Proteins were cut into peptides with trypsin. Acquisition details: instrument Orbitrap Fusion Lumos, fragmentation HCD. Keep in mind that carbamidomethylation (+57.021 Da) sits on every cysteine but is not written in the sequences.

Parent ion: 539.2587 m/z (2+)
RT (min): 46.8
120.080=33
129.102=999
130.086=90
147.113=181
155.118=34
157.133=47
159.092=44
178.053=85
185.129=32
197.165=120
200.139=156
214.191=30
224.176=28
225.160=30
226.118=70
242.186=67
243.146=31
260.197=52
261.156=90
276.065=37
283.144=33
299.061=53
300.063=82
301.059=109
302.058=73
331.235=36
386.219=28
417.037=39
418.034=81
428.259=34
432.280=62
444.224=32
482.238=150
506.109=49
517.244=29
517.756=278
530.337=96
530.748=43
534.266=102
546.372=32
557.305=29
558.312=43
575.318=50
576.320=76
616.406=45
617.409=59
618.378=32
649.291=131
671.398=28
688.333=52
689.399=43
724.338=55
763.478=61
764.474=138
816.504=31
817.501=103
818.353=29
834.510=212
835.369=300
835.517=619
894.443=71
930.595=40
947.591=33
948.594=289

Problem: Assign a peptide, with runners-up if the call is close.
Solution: (+43.01)-AKWDSWNK 0.85 / none of these 0.15

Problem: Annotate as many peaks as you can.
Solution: 147.11 y1, 261.16 y2, 534.27 y4, 649.29 y5, 835.37 y6, 482.24 y7^2+, 243.15 b2, 129.10 y1-H2O, 130.09 y1-NH3, 517.24 y4-NH3, 818.35 y6-NH3, 226.12 b2-NH3, 530.75 p-NH3^2+, 159.09 imm(W)

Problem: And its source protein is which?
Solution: Acyl-CoA-binding protein (Dbi, P31786), residues 54 to 61.

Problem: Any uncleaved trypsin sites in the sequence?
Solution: It contains 1, located after K2.